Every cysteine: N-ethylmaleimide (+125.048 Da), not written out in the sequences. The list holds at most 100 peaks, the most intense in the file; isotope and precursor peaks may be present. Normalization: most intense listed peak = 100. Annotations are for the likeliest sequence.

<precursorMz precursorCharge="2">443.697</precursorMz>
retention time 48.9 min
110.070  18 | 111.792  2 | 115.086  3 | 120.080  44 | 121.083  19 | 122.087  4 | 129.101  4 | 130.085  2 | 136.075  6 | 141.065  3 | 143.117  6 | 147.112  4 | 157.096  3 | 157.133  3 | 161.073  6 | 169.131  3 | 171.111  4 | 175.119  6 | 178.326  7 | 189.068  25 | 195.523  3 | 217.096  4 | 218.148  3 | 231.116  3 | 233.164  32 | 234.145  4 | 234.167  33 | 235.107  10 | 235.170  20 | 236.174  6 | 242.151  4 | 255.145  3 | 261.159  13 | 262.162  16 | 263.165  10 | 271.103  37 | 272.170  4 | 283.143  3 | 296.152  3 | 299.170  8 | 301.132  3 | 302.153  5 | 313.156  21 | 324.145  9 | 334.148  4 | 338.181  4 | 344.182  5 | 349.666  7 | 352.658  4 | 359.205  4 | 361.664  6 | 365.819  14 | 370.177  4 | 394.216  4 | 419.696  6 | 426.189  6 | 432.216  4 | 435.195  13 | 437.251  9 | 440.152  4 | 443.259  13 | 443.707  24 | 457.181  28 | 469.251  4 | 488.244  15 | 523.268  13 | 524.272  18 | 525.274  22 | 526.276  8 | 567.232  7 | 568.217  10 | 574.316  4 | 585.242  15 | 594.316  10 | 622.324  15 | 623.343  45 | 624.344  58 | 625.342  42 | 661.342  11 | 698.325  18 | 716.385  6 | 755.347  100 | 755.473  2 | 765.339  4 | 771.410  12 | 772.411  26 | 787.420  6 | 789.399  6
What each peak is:
271.103,y2
457.181,y3
585.242,y4
698.325,y5
349.666,y5^2
755.347,y6
189.068,b2
302.153,b3
567.232,y4-H2O
568.217,y4-NH3
161.073,a2
299.170,internal GLQ
110.070,imm H
Possible identities:
1) MGLQWHD: 0.98
Bonds covered: 5 of 6
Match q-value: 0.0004
Measured neutral mass: 885.379 Da
Cleavage: one end was not made by the enzyme

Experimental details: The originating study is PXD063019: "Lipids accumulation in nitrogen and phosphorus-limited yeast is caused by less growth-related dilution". Species in the dataset: Yarrowia lipolytica and Rhodotorula toruloides. The sample: strain: IFO0880; material: cells; method: label-free data-dependent acquisition, Orbitrap Fusion Lumos. Digestion of the proteins employed trypsin. Note that fragmentation was by HCD.